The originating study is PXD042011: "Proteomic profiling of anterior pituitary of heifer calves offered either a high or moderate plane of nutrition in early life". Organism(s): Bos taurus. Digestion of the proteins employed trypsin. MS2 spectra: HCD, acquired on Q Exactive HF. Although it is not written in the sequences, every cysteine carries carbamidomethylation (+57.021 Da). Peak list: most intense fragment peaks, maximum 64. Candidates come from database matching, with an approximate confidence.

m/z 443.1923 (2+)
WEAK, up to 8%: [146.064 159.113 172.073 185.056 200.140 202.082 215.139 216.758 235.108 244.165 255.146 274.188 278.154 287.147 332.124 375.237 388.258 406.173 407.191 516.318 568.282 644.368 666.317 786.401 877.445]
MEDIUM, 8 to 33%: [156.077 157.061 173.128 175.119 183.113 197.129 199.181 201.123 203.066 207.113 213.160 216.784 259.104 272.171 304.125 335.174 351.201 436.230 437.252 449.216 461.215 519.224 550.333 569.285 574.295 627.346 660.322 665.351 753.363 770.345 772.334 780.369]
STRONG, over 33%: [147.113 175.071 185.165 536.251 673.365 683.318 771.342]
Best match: DSFSNGMK, probability 0.99
Modified residues: none; Formula: C36H56N10O14S; Calculated mass: 884.3698 Da; Share of listed intensity explained: 37%; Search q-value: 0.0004; From protein: Hemoglobin subunit beta (HBB, P02070); Species: Bos taurus; Peptide ends: one end was not made by the enzyme
Labelled peaks:
mz,ion
147.113,y1+
278.154,y2+
335.174,y3+
449.216,y4+
536.251,y5+
683.318,y6+
770.345,y7+
203.066,b2+
519.224,y5-NH3+
185.056,b2-H2O+
332.124,b3-H2O+
175.071,a2+
259.104,internal-SNG
406.173,internal-FSNG